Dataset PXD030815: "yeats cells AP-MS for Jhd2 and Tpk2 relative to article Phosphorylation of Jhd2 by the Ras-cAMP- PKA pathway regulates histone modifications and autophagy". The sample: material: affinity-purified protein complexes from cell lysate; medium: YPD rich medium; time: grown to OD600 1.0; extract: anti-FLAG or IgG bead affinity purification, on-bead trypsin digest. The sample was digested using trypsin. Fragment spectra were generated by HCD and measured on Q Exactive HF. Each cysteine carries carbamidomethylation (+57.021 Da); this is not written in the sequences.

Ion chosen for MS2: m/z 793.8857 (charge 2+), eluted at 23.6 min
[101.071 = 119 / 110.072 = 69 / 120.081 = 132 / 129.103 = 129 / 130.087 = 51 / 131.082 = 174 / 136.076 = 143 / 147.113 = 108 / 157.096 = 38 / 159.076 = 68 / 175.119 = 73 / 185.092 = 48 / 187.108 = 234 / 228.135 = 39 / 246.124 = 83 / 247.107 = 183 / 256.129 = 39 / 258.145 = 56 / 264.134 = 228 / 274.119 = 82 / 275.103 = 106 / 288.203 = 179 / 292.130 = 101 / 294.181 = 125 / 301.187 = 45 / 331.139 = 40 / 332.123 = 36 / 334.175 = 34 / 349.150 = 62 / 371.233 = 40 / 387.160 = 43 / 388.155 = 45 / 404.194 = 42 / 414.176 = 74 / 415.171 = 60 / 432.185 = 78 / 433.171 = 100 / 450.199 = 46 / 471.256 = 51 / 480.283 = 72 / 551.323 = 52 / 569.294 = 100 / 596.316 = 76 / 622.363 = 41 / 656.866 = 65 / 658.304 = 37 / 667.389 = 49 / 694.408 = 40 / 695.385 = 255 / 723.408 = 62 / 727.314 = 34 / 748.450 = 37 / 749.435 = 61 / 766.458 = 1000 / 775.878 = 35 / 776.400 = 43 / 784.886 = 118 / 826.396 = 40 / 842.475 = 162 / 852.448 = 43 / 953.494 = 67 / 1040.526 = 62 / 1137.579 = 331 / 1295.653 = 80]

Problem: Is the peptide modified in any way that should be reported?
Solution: No, none to report.

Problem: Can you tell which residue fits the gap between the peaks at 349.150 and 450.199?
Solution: The spacing of 101.049 matches threonine (T), whose residue mass is 101.048.

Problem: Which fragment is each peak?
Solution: 101.07 a1; 120.08 immonium F; 129.10 y1-H2O; 130.09 y1-NH3; 131.08 GT-CO internal; 136.08 immonium Y; 147.11 y1; 157.10 PS-CO internal; 159.08 GT internal; 185.09 PS internal; 187.11 SV internal; 256.13 GTP internal; 258.15 ASV internal; 264.13 a2; 274.12 b2-H2O; 275.10 b2-NH3; 292.13 b2; 294.18 y2; 331.14 b3-H2O; 332.12 b3-NH3; 334.18 SVF internal; 349.15 b3; 432.19 b4-H2O; 433.17 b4-NH3; 450.20 b4; 480.28 y4; 551.32 y5; 569.29 y11++; 622.36 y6; 723.41 y7; 784.89 precursor-H2O++; 852.45 y8; 953.49 y9; 1040.53 y10; 1137.58 y11; 1295.65 y13

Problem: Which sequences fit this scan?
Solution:
- QYGTPSTETAASVFK (confidence 0.99)

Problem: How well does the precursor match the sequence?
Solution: Calculated m/z: 793.8885; error: -3.5 ppm.

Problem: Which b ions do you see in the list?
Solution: b2, b3 and b4.